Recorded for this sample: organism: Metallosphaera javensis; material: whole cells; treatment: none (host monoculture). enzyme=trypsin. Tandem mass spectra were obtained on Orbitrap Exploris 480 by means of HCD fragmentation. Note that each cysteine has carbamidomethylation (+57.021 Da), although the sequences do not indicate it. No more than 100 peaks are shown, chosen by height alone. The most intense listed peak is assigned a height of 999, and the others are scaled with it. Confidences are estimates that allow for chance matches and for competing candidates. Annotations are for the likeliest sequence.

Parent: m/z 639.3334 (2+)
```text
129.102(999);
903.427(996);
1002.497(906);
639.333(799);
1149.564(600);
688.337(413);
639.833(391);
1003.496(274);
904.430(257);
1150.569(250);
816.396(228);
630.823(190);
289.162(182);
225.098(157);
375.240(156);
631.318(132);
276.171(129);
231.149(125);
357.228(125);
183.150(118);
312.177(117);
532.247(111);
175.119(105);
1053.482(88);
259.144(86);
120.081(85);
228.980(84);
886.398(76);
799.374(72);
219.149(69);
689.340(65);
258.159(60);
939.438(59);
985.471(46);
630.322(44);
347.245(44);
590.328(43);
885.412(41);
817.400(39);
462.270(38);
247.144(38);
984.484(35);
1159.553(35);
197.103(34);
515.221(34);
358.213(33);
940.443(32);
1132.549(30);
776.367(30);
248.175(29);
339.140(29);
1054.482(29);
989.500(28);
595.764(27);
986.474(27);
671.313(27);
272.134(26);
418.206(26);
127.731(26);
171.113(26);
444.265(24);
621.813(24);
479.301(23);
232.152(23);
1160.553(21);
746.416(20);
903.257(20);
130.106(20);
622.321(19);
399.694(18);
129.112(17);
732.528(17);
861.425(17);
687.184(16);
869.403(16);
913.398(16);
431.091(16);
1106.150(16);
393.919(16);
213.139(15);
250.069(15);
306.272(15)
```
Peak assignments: y(1)+ +R at 175.119; y(2)+ +N at 289.162; y(3)+ +E at 418.206; y(4)+ +N at 532.247; y(6)+ +GV at 688.337; y(7)+ +Q at 816.396; y(8)+ +S at 903.427; y(9)+ +V at 1002.497; y(10)+ +F at 1149.564; b(2)+ +KF at 276.171; b(3)+ +V at 375.240; b(4)+ +S at 462.270; b(5)+ +Q at 590.328; b(7)+ +GV at 746.416; b(9)+ +NE at 989.500; y(2)-NH3+ at 272.134; y(4)-NH3+ at 515.221; y(6)-NH3+ at 671.313; y(7)-NH3+ at 799.374; y(7)-H2O++ at 399.694; y(8)-H2O+ at 885.412; y(8)-NH3+ at 886.398; y(9)-H2O+ at 984.484; y(9)-NH3+ at 985.471; y(10)-NH3+ at 1132.549; b(2)-H2O+ at 258.159; b(2)-NH3+ at 259.144; b(3)-H2O+ at 357.228; b(3)-NH3+ at 358.213; b(4)-H2O+ at 444.265; a(2)+ at 248.175; a(3)+ at 347.245; parent-H2O++ at 630.322; parent-NH3++ at 630.823; parent++ at 639.333; internal FV-CO at 219.149; internal FV at 247.144; imm. F at 120.081; imm. R at 129.112; parent++ isotope at 639.833; y(6)+ isotope at 689.340; y(7)+ isotope at 817.400; y(8)+ isotope at 904.430; y(9)-NH3+ isotope at 986.474; y(9)+ isotope at 1003.496; y(10)+ isotope at 1150.569
Candidate: KFVSQGVNENR, 0.99
PTMs: none | Formula: C54H88N18O18 | Backbone bonds with an ion: 9 of 10 | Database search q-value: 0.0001 | Neutral mass: 1276.652 Da